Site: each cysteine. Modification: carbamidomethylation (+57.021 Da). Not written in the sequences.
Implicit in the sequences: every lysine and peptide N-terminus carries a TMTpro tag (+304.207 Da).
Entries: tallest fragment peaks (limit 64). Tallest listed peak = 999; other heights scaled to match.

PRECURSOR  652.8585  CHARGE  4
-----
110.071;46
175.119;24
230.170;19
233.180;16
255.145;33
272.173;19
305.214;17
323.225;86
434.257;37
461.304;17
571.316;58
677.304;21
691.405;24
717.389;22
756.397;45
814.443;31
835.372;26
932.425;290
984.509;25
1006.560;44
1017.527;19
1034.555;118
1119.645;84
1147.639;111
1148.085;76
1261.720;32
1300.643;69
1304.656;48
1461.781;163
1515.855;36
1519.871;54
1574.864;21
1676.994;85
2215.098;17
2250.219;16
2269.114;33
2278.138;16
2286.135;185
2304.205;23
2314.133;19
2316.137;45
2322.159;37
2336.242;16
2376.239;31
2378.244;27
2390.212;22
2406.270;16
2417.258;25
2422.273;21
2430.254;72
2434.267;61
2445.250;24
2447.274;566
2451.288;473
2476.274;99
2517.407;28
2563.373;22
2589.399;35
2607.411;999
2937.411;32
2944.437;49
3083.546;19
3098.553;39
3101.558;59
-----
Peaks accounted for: 932.425 y9, 1461.781 y11, 1034.555 b6, 1147.639 b7, 1676.994 b9, 1119.645 a7, 1006.560 a6, 255.145 y2-NH3, 835.372 y8, 2417.258 b17-NH3, 691.405 b3, 175.119 y1, 1574.864 y12, 677.304 y6, 1017.527 b6-NH3, 272.173 y2, 305.214 whole tag, 2250.219 b15
Interpretation: RTEQSQLPKPGTSACSPR [high]
Modified residues: only the fixed ones | Chemical formula: C97[13C]14H188N30[15N]4O35S | Calculated mass: 2607.4048 Da | Mass error: +0.0 ppm | Protein match: RCG45278, isoform CRA_a (Jcad, A6K9F8) | Residues: 1099-1116 | Organism: Rattus norvegicus

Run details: Organism of origin: Rattus norvegicus. The sample: material: hippocampus; time: aged (70 weeks old at start); tmt mix: ethanol gavage and water gavage rats; fraction: 6. Protease for the digest: trypsin. Tandem mass spectra were obtained on Q Exactive HF.